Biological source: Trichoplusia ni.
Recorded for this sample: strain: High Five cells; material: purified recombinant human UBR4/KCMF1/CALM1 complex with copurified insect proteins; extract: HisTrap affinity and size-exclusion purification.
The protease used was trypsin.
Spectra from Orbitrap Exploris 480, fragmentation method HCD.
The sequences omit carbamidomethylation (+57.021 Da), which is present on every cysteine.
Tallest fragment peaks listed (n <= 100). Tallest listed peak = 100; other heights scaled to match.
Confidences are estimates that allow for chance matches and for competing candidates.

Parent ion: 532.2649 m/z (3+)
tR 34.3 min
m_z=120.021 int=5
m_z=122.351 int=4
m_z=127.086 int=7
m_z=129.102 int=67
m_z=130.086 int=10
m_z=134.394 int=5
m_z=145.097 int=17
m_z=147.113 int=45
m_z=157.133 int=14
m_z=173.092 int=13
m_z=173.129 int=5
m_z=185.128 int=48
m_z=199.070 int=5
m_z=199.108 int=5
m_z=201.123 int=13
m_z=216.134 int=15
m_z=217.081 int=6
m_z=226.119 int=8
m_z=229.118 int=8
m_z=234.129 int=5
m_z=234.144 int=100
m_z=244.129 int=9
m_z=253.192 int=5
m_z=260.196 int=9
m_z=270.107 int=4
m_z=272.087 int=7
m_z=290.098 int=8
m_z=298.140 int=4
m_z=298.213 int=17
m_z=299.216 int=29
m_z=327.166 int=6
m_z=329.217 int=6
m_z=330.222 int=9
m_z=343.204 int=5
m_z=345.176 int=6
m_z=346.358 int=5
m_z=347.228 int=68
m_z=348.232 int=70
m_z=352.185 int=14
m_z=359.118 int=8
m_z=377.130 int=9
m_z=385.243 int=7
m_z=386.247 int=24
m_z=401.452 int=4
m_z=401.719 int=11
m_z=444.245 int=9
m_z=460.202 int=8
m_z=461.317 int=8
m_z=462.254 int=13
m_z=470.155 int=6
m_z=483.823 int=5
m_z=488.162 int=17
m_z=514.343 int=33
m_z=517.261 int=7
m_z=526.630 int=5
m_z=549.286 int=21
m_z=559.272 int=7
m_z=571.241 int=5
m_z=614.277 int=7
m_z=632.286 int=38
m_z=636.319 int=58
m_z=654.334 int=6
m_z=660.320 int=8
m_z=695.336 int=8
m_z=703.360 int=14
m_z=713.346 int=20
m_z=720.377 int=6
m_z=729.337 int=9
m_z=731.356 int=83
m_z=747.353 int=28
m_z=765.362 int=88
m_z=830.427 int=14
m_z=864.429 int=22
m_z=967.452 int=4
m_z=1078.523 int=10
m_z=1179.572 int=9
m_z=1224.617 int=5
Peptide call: ATN(deam)KTDVVESSDSIK, 99%
Mods: deamidation on N3 | Monoisotopic mass: 1593.7734 Da | Mass error: -0.3 ppm | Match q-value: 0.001 | From protein: Venom dipeptidyl peptidase 4 (LOC113501552, A0A7E5WD01) | Protein positions: 375-389 | Taxon: Trichoplusia ni | Neutral mass: 1593.773 Da
Peak labels: 147.113 = y1 +K, 260.196 = y2 +I, 347.228 = y3 +S, 462.254 = y4 +D, 549.286 = y5 +S, 636.319 = y6 +S, 765.362 = y7 +E, 864.429 = y8 +V, 1078.523 = y10 +DV, 1179.572 = y11 +T, 654.334 = y12²⁺ +K, 173.092 = b2 +AT, 517.261 = b5 +N(deam)KT, 632.286 = b6 +D, 731.356 = b7 +V, 830.427 = b8 +V, 129.102 = y1-H2O, 130.086 = y1-NH3, 329.217 = y3-H2O, 444.245 = y4-H2O, 747.353 = y7-H2O, 270.107 = b3-H2O, 614.277 = b6-H2O, 713.346 = b7-H2O, 145.097 = a2, 703.360 = a7, 173.129 = SI-CO internal, 199.070 = TN(deam)-H2O internal, 201.123 = SI internal, 216.134 = N(deam)K-CO internal, 217.081 = TN(deam) internal, 229.118 = VE internal, 244.129 = N(deam)K internal, 272.087 = SSD-H2O internal, 290.098 = SSD internal, 327.166 = TN(deam)K-H2O internal, 345.176 = TN(deam)K internal, 377.130 = SSDS internal, 460.202 = N(deam)KTD internal